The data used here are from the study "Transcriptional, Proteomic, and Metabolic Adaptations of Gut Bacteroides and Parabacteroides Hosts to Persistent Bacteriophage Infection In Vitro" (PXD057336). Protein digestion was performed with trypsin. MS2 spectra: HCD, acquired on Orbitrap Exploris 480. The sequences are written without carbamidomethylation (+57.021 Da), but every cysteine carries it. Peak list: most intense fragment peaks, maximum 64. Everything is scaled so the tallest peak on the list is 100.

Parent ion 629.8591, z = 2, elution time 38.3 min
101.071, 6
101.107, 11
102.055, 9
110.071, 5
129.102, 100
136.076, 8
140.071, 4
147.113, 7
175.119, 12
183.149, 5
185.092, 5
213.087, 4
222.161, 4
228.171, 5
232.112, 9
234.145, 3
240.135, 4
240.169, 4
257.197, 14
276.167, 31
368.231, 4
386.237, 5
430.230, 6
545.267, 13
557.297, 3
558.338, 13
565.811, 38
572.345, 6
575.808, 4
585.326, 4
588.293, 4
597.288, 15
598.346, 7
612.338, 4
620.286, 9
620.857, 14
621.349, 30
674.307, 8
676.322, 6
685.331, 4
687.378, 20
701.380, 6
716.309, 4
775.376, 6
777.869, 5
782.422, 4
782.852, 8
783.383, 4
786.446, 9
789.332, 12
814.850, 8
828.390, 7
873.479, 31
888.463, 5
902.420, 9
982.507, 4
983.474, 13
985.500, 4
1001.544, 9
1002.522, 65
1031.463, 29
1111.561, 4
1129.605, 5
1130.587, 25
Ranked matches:
#1 KKESVEGLVNR - 0.99
Mods: none; Calculated monoisotopic mass: 1257.7041 Da; Precursor mass error: -0.4 ppm; Intensity explained: 40%; Order not shown by the fragments: G7-N10
Ion assignments: 101.107 -> a1, 102.055 -> imm E, 175.119 -> y1, 240.169 -> b2-17, 257.197 -> b2, 368.231 -> b3-18, 386.237 -> b3, 557.297 -> y10-17(2+), 558.338 -> y5, 565.811 -> y10(2+), 572.345 -> b5, 620.857 -> parent-18(2+), 621.349 -> parent-17(2+), 687.378 -> y6, 701.380 -> b6, 786.446 -> y7, 873.479 -> y8, 985.500 -> y9-17, 1002.522 -> y9
Further peaks fit a co-eluting peptide: KVEIDEPGDTR/2 at m/z 629.82, with 228.171 -> b2, 276.167 -> y2, 545.267 -> y5, 585.326 -> b5, 674.307 -> y6, 789.332 -> y7, 902.420 -> y8, 983.474 -> b9, 1031.463 -> y9